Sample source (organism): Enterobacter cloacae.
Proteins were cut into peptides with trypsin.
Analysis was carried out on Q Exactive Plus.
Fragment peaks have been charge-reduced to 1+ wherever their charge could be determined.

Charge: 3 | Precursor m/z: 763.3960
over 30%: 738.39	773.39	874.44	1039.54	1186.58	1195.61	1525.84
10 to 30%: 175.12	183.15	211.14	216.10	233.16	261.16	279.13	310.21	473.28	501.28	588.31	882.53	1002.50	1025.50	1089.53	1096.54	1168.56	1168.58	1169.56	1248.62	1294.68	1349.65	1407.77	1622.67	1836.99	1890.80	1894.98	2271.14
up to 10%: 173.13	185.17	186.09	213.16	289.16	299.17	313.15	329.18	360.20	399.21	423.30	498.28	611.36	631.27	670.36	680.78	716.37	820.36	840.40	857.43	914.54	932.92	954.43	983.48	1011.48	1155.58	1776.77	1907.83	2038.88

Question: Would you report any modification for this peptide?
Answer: No, none.

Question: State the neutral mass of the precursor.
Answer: By the relation M = (m/z − 1.00728) × 3, M is 2287.166 Da.

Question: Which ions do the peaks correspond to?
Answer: 175.12 y1 | 289.16 y2 | 360.20 y3 | 473.28 y4 | 588.31 y5 | 716.37 y6 | 773.39 y7 | 874.44 y8 | 1002.50 y9 | 1089.53 y10 | 1186.58 y11 | 1349.65 y12 | 399.21 b4 | 498.28 b5 | 611.36 b6 | 1168.56 y11-H2O | 1169.56 y11-NH3 | 299.17 internal-LAN | 310.21 internal-PLV | 313.15 internal-PSQ | 329.18 internal-LTN | 423.30 internal-PLVL

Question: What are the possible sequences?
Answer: GMPLVLLTNYPSQTGQDLANR, near certain

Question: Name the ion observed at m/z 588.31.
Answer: m/z 588.31: y5, the last 5 residues (DLANR), charge 1+.